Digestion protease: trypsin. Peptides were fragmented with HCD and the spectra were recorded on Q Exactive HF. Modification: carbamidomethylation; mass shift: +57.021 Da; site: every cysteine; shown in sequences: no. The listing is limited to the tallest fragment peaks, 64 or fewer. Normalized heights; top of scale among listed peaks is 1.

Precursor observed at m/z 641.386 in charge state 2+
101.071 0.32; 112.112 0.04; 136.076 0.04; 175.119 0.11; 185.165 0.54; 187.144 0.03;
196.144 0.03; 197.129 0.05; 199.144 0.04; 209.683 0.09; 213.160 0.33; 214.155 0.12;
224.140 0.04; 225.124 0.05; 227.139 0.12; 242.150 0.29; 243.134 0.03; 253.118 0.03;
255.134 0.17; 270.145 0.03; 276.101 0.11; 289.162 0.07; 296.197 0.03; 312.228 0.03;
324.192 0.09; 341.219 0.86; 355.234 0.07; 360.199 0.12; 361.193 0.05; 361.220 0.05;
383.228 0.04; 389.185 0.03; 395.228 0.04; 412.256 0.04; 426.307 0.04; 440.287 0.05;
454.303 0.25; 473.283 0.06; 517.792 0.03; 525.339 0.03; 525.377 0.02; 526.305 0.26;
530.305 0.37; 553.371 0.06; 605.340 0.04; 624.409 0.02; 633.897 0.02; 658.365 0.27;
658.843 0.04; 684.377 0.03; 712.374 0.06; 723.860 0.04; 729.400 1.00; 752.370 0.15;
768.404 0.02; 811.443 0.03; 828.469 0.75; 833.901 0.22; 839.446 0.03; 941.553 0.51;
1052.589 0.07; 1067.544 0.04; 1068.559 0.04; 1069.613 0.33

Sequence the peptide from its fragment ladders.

The neutral mass of the precursor (m/z 641.386, 2+) is 1280.757 Da.

The y series is read from the C-terminus and starts from water plus a proton (19.018):
y1 175.119: +156.101 = R
y2 289.162: +114.043 = N
y3 360.199: +71.037 = A
y4 473.283: +113.084 = L/I
y5 530.305: +57.022 = G
y6 658.365: +128.060 = Q
y7 729.400: +71.035 = A
y8 828.469: +99.069 = V
y9 941.553: +113.084 = L/I
y10 1069.613: +128.060 = Q
The gap from the last y ion to the whole peptide (MH+) is 212.15, which corresponds to a mass that would fit L/I + V

From a start of one proton (1.007), the b ions read from the N-terminal end:
b2 213.160: +212.153 = a mass that would fit L/I + V
b3 341.219: +128.059 = Q
b4 454.303: +113.084 = L/I
b5 553.371: +99.068 = V
b6 624.409: +71.038 = A

Putting the steps together: {212.153}QLVAQGLANR. This is not a full sequence. L stands for leucine or isoleucine, which have the same mass.

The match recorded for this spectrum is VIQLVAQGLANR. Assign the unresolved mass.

212.153: VI, 212.152 by calculation
The peptide's calculated mass is 1280.756 Da.

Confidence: 99%
Fragment ions: 175.12 [y1] | 289.16 [y2] | 360.20 [y3] | 473.28 [y4] | 530.31 [y5] | 658.37 [y6] | 729.40 [y7] | 828.47 [y8] | 941.55 [y9] | 1069.61 [y10] | 213.16 [b2] | 341.22 [b3] | 454.30 [b4] | 553.37 [b5] | 624.41 [b6] | 712.37 [y7-NH3] | 811.44 [y8-NH3] | 1052.59 [y10-NH3] | 324.19 [b3-NH3] | 185.17 [a2] | 426.31 [a4] | 525.38 [a5] | 214.16 [int. IQ-CO] | 242.15 [int. IQ] | 355.23 [int. IQL] | 412.26 [int. QLVA] | 101.07 [Imm-Q]